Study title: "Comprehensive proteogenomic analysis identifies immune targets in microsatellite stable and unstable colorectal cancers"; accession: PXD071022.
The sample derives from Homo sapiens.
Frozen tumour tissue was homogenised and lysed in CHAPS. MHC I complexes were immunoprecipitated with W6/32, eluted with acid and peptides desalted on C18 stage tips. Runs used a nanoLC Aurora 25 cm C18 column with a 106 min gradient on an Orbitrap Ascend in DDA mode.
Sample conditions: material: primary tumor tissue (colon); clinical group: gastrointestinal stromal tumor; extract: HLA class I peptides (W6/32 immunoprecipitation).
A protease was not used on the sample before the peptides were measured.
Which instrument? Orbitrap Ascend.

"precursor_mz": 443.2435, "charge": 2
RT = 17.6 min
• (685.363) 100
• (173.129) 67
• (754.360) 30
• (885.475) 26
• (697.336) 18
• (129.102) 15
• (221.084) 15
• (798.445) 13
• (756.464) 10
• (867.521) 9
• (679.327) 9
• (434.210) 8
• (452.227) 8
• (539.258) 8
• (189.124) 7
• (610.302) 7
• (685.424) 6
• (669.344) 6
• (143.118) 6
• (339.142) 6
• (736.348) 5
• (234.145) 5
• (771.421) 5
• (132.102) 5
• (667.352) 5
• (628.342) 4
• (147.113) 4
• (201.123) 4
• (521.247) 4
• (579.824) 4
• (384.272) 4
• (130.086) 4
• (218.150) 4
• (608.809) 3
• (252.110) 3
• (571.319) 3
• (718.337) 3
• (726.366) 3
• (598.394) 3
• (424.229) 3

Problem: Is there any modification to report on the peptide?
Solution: No.

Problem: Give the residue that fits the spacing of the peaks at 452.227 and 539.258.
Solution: With a residue mass of 87.032, serine (S) matches the gap of 87.031.

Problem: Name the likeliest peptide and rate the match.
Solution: SLGGHSISK
Confidence: near certain, 99%

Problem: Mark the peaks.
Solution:
129.102,y1-H2O
130.086,y1-NH3
147.113,y1
173.129,a2
201.123,b2
234.145,y2
252.110,int(GGH)
339.142,int(GGHS)
424.229,a5
434.210,b5-H2O
452.227,b5
521.247,b6-H2O
539.258,b6
571.319,y5
628.342,y6
667.352,y7-H2O
685.363,y7
798.445,y8
885.475,parent

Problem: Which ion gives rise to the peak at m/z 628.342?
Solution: That's y6 at m/z 628.342, in other words the last 6 residues (GHSISK), charge 1+.

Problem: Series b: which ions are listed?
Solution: b2, b5 and b6.

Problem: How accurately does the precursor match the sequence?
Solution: The computed m/z is 443.2431; the error is therefore +1.0 ppm.

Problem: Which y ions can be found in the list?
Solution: y1, y2, y5, y6, y7 and y8.